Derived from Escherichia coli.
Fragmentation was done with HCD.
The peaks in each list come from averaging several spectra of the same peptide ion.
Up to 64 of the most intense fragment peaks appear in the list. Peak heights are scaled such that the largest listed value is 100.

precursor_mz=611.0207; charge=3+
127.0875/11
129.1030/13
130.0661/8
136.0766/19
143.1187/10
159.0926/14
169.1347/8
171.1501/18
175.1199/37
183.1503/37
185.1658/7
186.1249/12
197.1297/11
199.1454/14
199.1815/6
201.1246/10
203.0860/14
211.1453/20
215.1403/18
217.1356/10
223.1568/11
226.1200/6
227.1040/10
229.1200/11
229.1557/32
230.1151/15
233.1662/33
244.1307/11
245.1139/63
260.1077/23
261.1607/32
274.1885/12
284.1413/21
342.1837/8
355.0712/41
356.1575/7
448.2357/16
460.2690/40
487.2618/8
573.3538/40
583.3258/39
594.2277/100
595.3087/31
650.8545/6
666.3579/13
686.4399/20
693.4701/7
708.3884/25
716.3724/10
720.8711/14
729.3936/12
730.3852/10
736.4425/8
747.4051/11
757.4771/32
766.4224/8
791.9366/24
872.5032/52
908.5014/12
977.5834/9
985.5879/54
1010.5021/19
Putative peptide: IFITGNTVIDALLWVR
Confidence in the match: confident
Elemental formula: C87H139N21O22
Theoretical neutral mass: 1830.0404 Da
Share of listed intensity explained: 31%
Bond coverage: 10 of 15
Protein: UDP-N-acetylglucosamine 2-epimerase (wecB, P27828)
Protein positions: 166-181
Taxon: Escherichia coli
Stretches of unproven order: I1-F2, I3-T7
Explained peaks: imm. W at 159.0926, y1 at 175.1199, a2 at 233.1662, b2 at 261.1607, y2 at 274.1885, y3 at 460.2690, y4 at 573.3538, y5 at 686.4399, b7-17 at 730.3852, b7 at 747.4051, y6 at 757.4771, y7 at 872.5032, y8 at 985.5879